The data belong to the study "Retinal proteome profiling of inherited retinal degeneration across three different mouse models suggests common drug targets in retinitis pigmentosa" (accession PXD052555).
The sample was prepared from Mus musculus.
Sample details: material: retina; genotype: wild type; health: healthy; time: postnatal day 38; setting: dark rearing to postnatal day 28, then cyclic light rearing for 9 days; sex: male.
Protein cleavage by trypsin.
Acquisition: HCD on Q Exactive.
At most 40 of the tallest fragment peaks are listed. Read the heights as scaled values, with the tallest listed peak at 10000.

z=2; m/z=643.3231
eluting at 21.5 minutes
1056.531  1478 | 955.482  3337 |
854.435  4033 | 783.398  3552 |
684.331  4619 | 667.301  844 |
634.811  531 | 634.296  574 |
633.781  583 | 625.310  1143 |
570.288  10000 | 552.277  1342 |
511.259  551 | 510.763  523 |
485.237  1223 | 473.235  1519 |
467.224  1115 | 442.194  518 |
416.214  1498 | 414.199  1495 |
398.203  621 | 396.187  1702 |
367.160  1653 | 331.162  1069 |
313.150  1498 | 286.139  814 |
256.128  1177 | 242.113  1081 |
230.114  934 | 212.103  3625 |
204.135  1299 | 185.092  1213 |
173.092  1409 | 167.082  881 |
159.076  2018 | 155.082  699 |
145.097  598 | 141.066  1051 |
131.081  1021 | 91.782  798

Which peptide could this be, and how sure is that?
ASATTAVNPGPDGK [99%]

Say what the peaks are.
131.08 is a2, 141.07 is b2-H2O, 145.10 is int(AT-CO), 155.08 is int(PG), 159.08 is b2, 173.09 is int(AT), 204.14 is y2, 212.10 is b3-H2O, 230.11 is b3, 313.15 is b4-H2O, 331.16 is b4, 367.16 is int(PGPD), 398.20 is y4-H2O, 414.20 is b5-H2O, 416.21 is y4, 473.24 is y5, 485.24 is b6-H2O, 552.28 is y6-H2O, 570.29 is y6, 634.81 is p-NH3++, 667.30 is y7-NH3, 684.33 is y7, 783.40 is y8, 854.44 is y9, 955.48 is y10, 1056.53 is y11

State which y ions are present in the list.
y2, y4, y5, y6, y7, y8, y9, y10 and y11.